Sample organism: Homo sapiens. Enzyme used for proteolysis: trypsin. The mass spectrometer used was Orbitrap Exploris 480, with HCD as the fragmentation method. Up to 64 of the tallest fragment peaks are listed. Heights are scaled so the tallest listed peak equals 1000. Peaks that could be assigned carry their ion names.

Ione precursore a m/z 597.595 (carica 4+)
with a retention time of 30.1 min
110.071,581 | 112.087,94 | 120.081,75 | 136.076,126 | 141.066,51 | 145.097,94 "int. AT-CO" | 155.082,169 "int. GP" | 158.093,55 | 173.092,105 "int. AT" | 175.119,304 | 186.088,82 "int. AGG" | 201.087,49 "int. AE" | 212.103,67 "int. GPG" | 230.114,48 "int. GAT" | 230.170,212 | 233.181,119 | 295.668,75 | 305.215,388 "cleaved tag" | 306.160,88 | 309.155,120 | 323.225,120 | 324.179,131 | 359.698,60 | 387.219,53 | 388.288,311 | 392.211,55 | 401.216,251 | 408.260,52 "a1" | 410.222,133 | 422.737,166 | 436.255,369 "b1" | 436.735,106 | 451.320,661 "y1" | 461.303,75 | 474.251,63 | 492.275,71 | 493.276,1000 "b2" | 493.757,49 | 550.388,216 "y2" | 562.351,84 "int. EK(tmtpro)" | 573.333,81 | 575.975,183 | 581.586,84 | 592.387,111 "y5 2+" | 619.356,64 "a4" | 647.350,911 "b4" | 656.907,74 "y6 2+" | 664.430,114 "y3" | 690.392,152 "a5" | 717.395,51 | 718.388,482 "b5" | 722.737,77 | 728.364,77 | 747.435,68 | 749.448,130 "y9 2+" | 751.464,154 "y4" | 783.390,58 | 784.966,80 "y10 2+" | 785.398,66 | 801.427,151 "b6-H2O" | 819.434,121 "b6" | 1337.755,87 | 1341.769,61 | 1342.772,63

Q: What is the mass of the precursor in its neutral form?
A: 2386.351 Da = 4 × (m/z − 1.00728).

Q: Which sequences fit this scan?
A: {"(tmtpro)-MGPGATAGGAEK(tmtpro)SNVK(tmtpro)": "99%"}